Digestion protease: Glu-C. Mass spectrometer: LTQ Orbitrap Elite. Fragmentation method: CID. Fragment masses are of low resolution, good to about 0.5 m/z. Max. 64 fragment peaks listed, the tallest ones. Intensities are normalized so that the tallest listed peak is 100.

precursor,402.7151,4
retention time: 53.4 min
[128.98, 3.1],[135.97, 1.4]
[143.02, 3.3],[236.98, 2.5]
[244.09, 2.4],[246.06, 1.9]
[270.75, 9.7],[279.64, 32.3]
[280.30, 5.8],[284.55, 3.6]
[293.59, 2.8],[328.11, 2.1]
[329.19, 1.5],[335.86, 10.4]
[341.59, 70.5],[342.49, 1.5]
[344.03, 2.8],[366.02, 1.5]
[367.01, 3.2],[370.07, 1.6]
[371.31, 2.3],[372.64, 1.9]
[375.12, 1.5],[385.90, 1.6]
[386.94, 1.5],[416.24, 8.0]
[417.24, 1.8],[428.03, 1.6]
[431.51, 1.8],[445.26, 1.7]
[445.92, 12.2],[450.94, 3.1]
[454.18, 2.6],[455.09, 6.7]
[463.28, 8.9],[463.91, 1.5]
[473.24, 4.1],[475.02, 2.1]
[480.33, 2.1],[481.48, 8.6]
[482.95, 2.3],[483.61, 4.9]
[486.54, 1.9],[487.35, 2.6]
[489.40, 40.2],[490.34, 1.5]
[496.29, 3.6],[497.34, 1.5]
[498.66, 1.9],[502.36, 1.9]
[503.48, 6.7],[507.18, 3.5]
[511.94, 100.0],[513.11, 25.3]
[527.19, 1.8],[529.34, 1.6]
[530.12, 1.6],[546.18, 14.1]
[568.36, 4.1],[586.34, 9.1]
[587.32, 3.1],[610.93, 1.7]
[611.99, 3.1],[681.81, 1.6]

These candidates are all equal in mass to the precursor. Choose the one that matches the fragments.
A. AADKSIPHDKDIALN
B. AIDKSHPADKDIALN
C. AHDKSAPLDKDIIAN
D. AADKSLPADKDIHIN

Final answer: D, AADKSLPADKDIHIN. Per candidate, the matched b and y ions number 19 for A, 8 for B, 3 for C and 23 for D.

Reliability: near certain
Fragment assignments:
* 143.02 = b2
* 279.64 = y7-H2O(3+)
* 335.86 = y9-H2O(3+) or y9-NH3(3+)
* 341.59 = y9(3+)
* 463.28 = y8(2+)
* 473.24 = b5
* 489.40 = y13(3+)
* 496.29 = y4
* 497.34 = y4 isotope
* 511.94 = y9(2+)
* 586.34 = b6
* 587.32 = b6 isotope
* 611.99 = y11(2+)